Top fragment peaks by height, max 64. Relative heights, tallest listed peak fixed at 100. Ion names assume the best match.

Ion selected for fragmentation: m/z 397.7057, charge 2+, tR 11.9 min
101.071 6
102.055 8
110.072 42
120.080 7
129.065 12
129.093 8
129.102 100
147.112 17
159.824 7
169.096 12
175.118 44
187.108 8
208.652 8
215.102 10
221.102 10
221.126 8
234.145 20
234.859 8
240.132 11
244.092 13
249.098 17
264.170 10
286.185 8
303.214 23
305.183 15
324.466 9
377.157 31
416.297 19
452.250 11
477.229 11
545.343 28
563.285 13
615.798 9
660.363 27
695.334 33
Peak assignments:
101.071: Imm-Q
120.080: Imm-F
129.102: y1-18
147.112: y1
187.108: a2
215.102: b2
234.145: y2
305.183: y3
452.250: y4
563.285: y5-17
695.334: y6
Assignment: VDQFASK
Reliability: 99%
Modifications: none; Theoretical neutral mass: 793.3970 Da; Matched intensity: 39%; Protein match: DamX-related protein (VC_A0573, Q9KM16); Position in protein: 119-125; Taxon: Vibrio cholerae; Observed mass: 793.397 Da; Stretches of unproven order: none

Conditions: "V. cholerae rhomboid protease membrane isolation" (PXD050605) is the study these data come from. The sample material stems from Vibrio cholerae O1 biovar El Tor str. N16961. The sample: strain: N16961; material: membrane fraction; fraction: gel band 10. The sample was digested using trypsin. The mass spectrometer used for acquisition was Orbitrap Fusion Lumos.